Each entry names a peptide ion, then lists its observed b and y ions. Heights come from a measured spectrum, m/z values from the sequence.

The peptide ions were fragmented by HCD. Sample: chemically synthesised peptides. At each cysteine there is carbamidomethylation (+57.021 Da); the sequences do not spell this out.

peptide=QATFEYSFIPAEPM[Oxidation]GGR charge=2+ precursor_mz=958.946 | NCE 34
    175.119 (11) y1
    200.103 (14) b2
    232.140 (2) y2
    289.162 (3) y3
    301.151 (13) b3
    533.250 (29) y5
    733.330 (3) y7
    740.325 (2) b6
    830.383 (100) y8
    943.467 (17) y9
    1090.535 (11) y10
    1177.567 (24) y11
    1340.630 (14) y12
    1469.673 (6) y13

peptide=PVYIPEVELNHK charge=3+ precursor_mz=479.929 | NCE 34
    147.113 (35) y1
    197.128 (43) b2
    256.153 (4) y4²⁺
    284.172 (19) y2
    360.192 (100) b3
    370.208 (5) y6²⁺
    398.215 (16) y3
    473.276 (62) b4
    483.256 (28) y8²⁺
    511.299 (18) y4
    570.329 (5) b5
    640.341 (28) y5
    739.410 (28) y6
    868.452 (10) y7
    965.505 (23) y8

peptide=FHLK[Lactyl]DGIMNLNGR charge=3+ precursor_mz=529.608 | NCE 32
    143.071 (4) b2²⁺
    175.119 (90) y1
    232.140 (16) y2
    285.135 (35) b2
    299.671 (7) b4²⁺
    346.183 (52) y3
    352.679 (7) y6²⁺
    385.695 (7) b6²⁺
    398.219 (26) b3
    442.237 (50) b7²⁺
    459.267 (45) y4
    495.245 (5) y9²⁺
    573.310 (100) y5
    598.335 (14) b4
    704.351 (79) y6
    713.362 (18) b5
    770.383 (78) b6
    874.456 (2) y8
    883.467 (36) b7
    989.483 (3) y9
    1014.508 (4) b8
    1128.551 (1) b9

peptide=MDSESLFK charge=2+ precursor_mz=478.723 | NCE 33
    147.113 (29) y1
    247.075 (28) b2
    294.181 (61) y2
    334.107 (4) b3
    407.265 (14) y3
    494.297 (33) y4
    623.340 (10) y5
    710.372 (70) y6
    825.399 (100) y7

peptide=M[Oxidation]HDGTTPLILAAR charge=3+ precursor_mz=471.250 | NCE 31
    175.119 (35) y1
    215.642 (1) y4²⁺
    246.156 (8) y2
    285.102 (16) b2
    317.193 (54) y3
    328.726 (1) y6²⁺
    377.253 (21) y7²⁺
    378.653 (1) b7²⁺
    400.129 (11) b3
    427.777 (2) y8²⁺
    430.277 (100) y4
    435.195 (6) b8²⁺
    457.150 (2) b4
    543.361 (63) y5
    558.198 (3) b5
    656.445 (15) y6
    659.245 (37) b6
    753.498 (8) y7
    756.298 (2) b7
    869.382 (28) b8
    982.466 (2) b9

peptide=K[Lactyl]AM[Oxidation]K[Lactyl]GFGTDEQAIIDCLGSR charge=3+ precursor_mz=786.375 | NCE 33
    175.119 (67) y1
    262.151 (29) y2
    272.160 (30) b2
    319.172 (59) y3
    338.670 (16) b5²⁺
    419.196 (68) b3
    432.257 (32) y4
    440.715 (28) b7²⁺
    491.239 (13) b8²⁺
    548.753 (31) b9²⁺
    613.274 (21) b10²⁺
    619.312 (72) b4
    676.333 (61) b5
    712.822 (92) b12²⁺
    823.402 (100) b6
    880.423 (40) b7
    981.471 (37) b8
    1096.498 (57) b9
    1225.541 (39) b10
    1424.636 (28) b12

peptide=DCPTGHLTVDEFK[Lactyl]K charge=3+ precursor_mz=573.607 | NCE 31
    147.113 (36) y1
    312.174 (2) y4²⁺
    334.626 (1) b6²⁺
    347.229 (32) y2
    419.221 (8) y6²⁺
    441.692 (1) b8²⁺
    494.297 (16) y3
    531.187 (1) b5
    594.817 (5) y9²⁺
    623.340 (17) y4
    673.851 (12) y11²⁺
    722.378 (100) y12²⁺
    738.367 (43) y5
    837.435 (11) y6
    938.483 (36) y7
    1051.567 (21) y8
    1188.626 (1) y9
    1245.647 (4) y10
    1346.695 (1) y11

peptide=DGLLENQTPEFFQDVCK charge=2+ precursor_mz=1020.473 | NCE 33
    147.113 (37) y1
    286.140 (100) b3
    307.143 (48) y2
    399.224 (18) b4
    406.212 (17) y3
    521.239 (29) y4
    649.297 (33) y5
    796.366 (23) y6
    943.434 (20) y7
    1169.530 (100) y9
    1270.577 (29) y10

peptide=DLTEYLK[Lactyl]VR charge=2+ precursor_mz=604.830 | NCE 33
    175.119 (19) y1
    229.118 (34) b2
    274.187 (15) y2
    294.197 (1) y4²⁺
    330.166 (11) b3
    375.729 (2) y5²⁺
    440.250 (1) y6²⁺
    459.209 (3) b4
    468.240 (1) b7²⁺
    474.303 (38) y3
    587.388 (53) y4
    622.272 (1) b5
    750.451 (100) y5
    879.493 (62) y6
    980.541 (71) y7

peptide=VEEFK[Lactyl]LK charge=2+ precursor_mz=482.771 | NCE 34
    147.113 (29) y1
    229.118 (58) b2
    260.197 (50) y2
    358.161 (3) b3
    460.313 (52) y3
    607.381 (46) y4
    736.424 (100) y5
    865.467 (80) y6

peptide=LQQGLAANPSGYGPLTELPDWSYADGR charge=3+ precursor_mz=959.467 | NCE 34
    175.119 (29) y1
    232.140 (33) y2
    242.150 (12) b2
    347.167 (3) y3
    370.208 (7) b3
    418.204 (4) y4
    540.314 (5) b5
    581.268 (7) y5
    668.300 (12) y6
    682.388 (3) b7
    796.431 (5) b8
    854.379 (35) y7
    920.431 (4) y16²⁺
    969.406 (10) y8
    1066.459 (100) y9
    1179.543 (15) y10
    1257.622 (7) b13
    1308.585 (11) y11
    1409.633 (11) y12

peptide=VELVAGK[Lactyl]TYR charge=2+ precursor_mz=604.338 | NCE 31
    175.119 (59) y1
    229.118 (100) b2
    338.182 (8) y2
    342.202 (42) b3
    384.206 (11) y6²⁺
    433.740 (2) y7²⁺
    439.230 (8) y3
    569.329 (1) b6
    639.346 (1) y4
    696.367 (27) y5
    767.405 (84) y6
    769.445 (1) b7
    866.473 (57) y7
    979.557 (43) y8
    1033.556 (1) b9
    1108.600 (6) y9